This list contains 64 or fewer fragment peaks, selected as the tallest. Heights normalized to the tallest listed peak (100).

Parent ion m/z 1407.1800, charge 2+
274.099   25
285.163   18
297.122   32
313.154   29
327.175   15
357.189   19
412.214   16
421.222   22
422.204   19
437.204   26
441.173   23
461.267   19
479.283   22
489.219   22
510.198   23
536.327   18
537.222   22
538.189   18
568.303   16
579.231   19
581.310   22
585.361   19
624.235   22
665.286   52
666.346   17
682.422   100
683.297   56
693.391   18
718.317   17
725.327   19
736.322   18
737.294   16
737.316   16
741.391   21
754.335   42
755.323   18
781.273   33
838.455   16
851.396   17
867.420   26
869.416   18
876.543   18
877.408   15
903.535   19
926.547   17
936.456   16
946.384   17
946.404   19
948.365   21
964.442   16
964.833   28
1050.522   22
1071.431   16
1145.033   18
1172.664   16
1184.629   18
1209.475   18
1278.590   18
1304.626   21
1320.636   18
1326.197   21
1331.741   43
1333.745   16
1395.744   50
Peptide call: ENAGS(ph)LEAINEPIPQPM(ox)PFPPSIIR
Conf.: high
Close rivals: none found
Molecular formula: C122H194N31O41PS
Precursor error: -1.9 ppm
Intensity explained: 32%
Cleavages seen: 5 of 24
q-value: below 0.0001
Source protein: Membrane-associated guanylate kinase, WW and PDZ domain-containing protein 3 (MAGI3, Q5TCQ9)
Organism: Homo sapiens
Stretches of unproven order: E1-E7, A8-I13, P14-M17, P18-F19, P21-R25
Fragment annotation:
y5	585.361
y6 +P	682.422
y8 +PF	926.547
y12	1395.744
b7	781.273
y12-CH4SO	1331.741
b3-H2O	297.122
b5-H3PO4	441.173
b7-H3PO4	683.297
b8-H3PO4	754.335
b9-H3PO4	867.420
b9-NH3	948.365
b13-H3PO4	1320.636

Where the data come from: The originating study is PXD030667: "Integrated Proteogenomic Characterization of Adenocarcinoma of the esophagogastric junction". Taxon: Homo sapiens. Digest: trypsin. The mass spectrometer was autoflex.